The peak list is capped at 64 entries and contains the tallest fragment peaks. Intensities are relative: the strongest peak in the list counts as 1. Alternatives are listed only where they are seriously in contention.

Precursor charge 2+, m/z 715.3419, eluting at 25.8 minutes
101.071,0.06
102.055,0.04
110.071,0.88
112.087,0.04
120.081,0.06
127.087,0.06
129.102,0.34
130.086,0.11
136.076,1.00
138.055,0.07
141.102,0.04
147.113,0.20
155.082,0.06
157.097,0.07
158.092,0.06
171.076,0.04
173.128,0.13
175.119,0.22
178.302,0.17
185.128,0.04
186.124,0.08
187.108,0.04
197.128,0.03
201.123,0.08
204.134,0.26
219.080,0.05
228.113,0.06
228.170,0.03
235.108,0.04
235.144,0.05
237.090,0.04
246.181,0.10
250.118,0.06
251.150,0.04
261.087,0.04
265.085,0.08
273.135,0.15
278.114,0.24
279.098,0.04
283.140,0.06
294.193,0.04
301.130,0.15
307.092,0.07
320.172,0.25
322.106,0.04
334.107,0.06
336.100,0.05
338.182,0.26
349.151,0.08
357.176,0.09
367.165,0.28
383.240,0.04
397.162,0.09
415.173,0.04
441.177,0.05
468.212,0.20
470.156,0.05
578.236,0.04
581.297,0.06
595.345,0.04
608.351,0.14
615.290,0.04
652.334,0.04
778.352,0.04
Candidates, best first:
  SLHYNYALTM[+31.9898]GK (0.90)
Formula: C63H96N16O20S | Calculated monoisotopic mass: 1428.6708 Da | Explained intensity: 72% | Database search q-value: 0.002 | Observed mass: 1428.669 Da
Labelled peaks: immonium Y 136.08; immonium H 110.07; y1-H2O 129.10; y3 367.17; b3 338.18; y2 204.13; b3-H2O 320.17; int YN 278.11; y4 468.21; y1 147.11; int HY 301.13; int HY-CO 273.14; a2 173.13; y1-NH3 130.09; b2 201.12; int NYA 349.15; int TM[+31.9898] 265.09; y2-H2O 186.12; int YN-CO 250.12; y5 581.30; int YNY 441.18; int HYN 415.17; int LH 251.15; y2-NH3 187.11; int HYNY 578.24; int TM[+31.9898]G 322.11; int YA 235.11; int AL 185.13; b6 778.35; y6 652.33; int TM[+31.9898]-CO 237.09; b5 615.29

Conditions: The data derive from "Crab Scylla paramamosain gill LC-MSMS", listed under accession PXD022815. The specimen is from Scylla paramamosain. The peptides result from digestion with trypsin. Run on Orbitrap Fusion Lumos, fragmented with HCD.